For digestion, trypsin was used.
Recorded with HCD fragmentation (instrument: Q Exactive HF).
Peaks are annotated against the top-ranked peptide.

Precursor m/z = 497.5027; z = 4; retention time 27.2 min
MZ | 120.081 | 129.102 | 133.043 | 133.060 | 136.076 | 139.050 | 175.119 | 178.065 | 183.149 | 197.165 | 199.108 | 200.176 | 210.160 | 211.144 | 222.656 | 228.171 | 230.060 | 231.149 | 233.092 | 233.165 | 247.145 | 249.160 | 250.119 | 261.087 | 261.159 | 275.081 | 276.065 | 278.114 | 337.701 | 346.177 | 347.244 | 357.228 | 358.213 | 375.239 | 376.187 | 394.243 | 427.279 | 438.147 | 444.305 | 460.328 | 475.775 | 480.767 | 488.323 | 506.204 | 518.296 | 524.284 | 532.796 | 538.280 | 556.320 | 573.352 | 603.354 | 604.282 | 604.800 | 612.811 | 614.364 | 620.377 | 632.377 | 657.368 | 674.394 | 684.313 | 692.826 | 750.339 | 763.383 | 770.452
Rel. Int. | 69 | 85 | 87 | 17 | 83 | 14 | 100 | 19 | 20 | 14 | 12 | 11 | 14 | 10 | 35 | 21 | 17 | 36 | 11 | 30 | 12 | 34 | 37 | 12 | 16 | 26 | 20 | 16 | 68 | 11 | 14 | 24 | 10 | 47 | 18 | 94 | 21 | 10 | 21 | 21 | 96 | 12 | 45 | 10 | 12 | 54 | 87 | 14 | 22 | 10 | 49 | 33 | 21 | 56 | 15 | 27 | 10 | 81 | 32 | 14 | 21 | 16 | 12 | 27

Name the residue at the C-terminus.
R (arginine).

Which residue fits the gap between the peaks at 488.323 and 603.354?
The residue mass of aspartate (D) is 115.027, which matches the gap of 115.031.

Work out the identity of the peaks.
120.081 F immonium
133.043 C(cam) immonium
136.076 Y immonium
175.119 y1
200.176 a2
210.160 b2-18
211.144 b2-17
222.656 y3(2+)
228.171 b2
233.165 internal FL-28
247.145 internal VF
250.119 internal NY-28
261.159 internal FL
275.081 internal C[+57.0215]N
276.065 internal DC[+57.0215]
278.114 internal NY
337.701 y5(2+)
347.244 a3
357.228 b3-18
358.213 b3-17
375.239 b3
376.187 internal FLD
394.243 y6(2+)
427.279 y3-17
438.147 internal C[+57.0215]NY
444.305 y3
460.328 a4
475.775 y7(2+)
488.323 b4
524.284 y8-17(2+)
532.796 y8(2+)
556.320 y4-17
573.352 y4
603.354 b5
612.811 y9(2+)
657.368 y5-17
674.394 y5
684.313 y10-17(2+)
692.826 y10(2+)
750.339 y11(2+)
763.383 b6
770.452 y6-17

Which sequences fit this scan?
  KVFLDC[+57.0215]C[+57.0215]NYITELRR | near certain